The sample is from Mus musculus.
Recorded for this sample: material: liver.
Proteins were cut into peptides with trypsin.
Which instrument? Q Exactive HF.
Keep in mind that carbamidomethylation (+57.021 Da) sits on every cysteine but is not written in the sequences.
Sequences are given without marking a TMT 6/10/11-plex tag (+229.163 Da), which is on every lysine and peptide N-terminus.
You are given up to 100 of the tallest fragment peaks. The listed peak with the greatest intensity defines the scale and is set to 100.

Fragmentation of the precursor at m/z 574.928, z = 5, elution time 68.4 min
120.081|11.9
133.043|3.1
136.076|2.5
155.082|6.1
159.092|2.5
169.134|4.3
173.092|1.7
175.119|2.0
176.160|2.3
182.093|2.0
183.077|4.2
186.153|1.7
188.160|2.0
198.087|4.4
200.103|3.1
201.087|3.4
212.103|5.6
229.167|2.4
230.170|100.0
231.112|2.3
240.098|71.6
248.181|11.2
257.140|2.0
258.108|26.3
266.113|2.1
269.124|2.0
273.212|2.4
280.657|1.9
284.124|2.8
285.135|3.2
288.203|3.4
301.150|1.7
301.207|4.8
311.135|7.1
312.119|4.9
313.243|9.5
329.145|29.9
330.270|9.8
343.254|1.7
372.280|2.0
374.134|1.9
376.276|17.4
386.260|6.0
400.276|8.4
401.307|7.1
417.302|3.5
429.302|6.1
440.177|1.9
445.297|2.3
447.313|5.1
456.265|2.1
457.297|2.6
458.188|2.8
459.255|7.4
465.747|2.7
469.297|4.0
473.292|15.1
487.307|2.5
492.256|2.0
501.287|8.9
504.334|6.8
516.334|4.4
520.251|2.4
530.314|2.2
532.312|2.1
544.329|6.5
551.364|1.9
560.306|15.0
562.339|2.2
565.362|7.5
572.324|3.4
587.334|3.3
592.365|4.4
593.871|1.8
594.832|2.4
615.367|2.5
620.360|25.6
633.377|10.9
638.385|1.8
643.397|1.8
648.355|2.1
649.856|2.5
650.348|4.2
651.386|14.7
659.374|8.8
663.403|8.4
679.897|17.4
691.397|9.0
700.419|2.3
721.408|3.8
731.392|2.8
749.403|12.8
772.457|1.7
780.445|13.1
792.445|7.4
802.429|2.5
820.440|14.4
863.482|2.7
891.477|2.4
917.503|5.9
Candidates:
  AVCVLKGDGPVQGTIHFEQK 99%
Mods: only the fixed ones
Chemical formula: C120[13C]12H215N30[15N]3O35S
Intensity explained: 39%
Source protein: Superoxide dismutase [Cu-Zn] (Sod1, P08228)
Position in protein: 5-24
Protein's organism: Mus musculus
Peak annotations:
230.170 → whole tag
376.276 → y1
679.897 → b9(2+)
560.306 → b3
651.386 → b8(2+)
780.445 → y4
120.081 → imm(F)
633.377 → y3
659.374 → b4
400.276 → b2
565.362 → b6(2+)
459.255 → y5(2+)
504.334 → y2
917.503 → y5
301.207 → b1
650.348 → y9-NH3(2+)
587.334 → internal KGDG
133.043 → imm(C(cam))
649.856 → y9-H2O(2+)
615.367 → y3-H2O
487.307 → y2-NH3
594.832 → y8(2+)
273.212 → a1
530.314 → internal KGD
532.312 → a3
372.280 → a2
593.871 → b7(2+)
643.397 → internal LKGD
772.457 → b5